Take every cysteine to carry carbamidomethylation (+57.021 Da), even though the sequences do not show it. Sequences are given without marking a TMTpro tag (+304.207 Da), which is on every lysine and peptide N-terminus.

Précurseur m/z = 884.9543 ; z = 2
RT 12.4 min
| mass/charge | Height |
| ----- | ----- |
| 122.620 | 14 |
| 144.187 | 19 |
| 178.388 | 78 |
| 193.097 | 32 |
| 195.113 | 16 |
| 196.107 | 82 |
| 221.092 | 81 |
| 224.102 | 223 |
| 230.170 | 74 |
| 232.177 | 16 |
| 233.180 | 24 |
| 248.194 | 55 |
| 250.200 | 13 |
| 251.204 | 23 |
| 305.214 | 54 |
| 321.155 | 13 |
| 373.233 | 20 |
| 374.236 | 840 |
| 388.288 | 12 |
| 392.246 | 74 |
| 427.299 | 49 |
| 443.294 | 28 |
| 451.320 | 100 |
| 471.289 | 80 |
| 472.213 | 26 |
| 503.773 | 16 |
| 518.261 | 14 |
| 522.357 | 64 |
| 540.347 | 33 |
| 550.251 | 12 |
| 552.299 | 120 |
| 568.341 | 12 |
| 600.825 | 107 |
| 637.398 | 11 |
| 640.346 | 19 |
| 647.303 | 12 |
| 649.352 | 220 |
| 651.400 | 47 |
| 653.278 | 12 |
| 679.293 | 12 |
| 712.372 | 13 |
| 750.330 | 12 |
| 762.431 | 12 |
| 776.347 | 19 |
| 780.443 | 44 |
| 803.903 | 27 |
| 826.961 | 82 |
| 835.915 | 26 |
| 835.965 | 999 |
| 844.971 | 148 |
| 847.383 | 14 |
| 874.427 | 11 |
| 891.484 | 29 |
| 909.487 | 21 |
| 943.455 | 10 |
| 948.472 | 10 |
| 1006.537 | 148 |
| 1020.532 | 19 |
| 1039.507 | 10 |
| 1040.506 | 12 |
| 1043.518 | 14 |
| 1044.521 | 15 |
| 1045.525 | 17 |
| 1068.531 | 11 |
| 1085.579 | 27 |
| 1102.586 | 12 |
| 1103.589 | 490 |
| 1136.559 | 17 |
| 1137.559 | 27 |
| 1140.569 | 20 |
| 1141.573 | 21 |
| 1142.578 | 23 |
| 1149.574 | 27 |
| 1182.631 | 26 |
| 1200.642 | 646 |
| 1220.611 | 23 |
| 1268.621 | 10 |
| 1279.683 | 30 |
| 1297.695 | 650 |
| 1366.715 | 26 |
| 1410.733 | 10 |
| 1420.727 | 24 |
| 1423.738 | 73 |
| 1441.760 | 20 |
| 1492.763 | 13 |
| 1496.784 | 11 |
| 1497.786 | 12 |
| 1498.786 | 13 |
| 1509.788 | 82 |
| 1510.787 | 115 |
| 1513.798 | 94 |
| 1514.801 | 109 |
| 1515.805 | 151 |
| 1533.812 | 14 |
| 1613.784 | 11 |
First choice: S(+79.97)PPPPEEEAK
How sure: 99%
Mods: phosphorylation on S1
Elemental formula: C63[13C]14H124N13[15N]4O27P
Calculated monoisotopic mass: 1767.8941 Da
Error: -0.0 ppm
Share of listed intensity explained: 57%
Bonds covered: 9 of 9
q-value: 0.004
Protein match: Heterogeneous nuclear ribonucleoprotein U-like protein 2 (Hnrnpul2, Q00PI9)
Position in protein: 226-235
Protein's organism: Mus musculus
Order not shown by the fragments: none
Peak identities:
- y1, 451.320
- y2, 522.357
- y3, 651.400
- y4, 780.443
- y5, 909.487
- y6, 1006.537
- y6(2+), 503.773
- y7, 1103.589
- y7(2+), 552.299
- y8, 1200.642
- y8(2+), 600.825
- y9, 1297.695
- y9(2+), 649.352
- b1, 472.213
- y4-18, 762.431
- y7-18, 1085.579
- y8-18, 1182.631
- y9-18, 1279.683
- y9-18(2+), 640.346
- b2-98, 471.289
- b3-98, 568.341
- b6-98, 891.484
- b7-98, 1020.532
- b8-98, 1149.574
- b9-98, 1220.611
- parent-98(2+), 835.965
- PP internal, 195.113
- PPPPE internal, 518.261
- PPPEE internal, 550.251
- PPPPEE internal, 647.303
- PPEEEA internal, 653.278
- PPPEEE internal, 679.293
- intact tag, 305.214

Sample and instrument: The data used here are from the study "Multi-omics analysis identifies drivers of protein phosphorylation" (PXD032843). Material from Mus musculus was analysed. Recorded for this sample: strain: Collaborative Cross strains (mixed in multiplex); material: kidney; treatment: fasted 6 hours; extract: Fe-NTA phosphopeptide enrichment; multiplexed samples: male and female mice of 58 Collaborative Cross strains plus pooled reference. Protease: Lys-C. The method of fragmentation was HCD.